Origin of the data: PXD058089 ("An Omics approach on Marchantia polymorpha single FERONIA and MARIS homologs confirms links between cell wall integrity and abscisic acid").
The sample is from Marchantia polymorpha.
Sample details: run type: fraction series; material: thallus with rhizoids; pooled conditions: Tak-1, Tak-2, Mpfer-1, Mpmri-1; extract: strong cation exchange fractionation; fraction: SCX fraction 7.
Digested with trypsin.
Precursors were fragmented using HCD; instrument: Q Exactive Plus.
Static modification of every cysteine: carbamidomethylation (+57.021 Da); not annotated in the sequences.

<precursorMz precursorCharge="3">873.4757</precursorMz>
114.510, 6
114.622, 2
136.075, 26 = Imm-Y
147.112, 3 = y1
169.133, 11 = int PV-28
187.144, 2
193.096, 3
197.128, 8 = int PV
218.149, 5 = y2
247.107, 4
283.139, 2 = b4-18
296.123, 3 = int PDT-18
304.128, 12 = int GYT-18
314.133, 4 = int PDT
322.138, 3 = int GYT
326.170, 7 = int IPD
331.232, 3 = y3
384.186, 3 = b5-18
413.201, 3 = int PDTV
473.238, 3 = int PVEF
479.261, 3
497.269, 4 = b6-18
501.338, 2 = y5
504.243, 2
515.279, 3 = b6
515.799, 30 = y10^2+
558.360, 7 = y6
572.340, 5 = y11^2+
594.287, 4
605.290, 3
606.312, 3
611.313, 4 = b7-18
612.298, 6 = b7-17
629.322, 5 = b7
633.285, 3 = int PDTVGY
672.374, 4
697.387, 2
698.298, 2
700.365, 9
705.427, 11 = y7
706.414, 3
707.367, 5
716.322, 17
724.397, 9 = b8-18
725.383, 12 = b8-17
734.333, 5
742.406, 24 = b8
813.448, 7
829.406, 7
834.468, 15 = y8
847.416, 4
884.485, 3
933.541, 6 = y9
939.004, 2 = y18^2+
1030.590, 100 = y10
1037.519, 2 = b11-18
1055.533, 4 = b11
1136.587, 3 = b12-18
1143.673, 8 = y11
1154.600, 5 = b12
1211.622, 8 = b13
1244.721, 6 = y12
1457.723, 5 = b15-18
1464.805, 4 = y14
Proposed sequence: AGATTLNIPDTVGYTLPVEFGGLIAK [confident, 99%]
Chemical formula: C120H192N28O37
Mass error: +1.9 ppm
Matched intensity: 79%
Bond coverage: 17 of 25
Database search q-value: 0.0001
Stretches of unproven order: A1-L6, P9-T11, G22-L23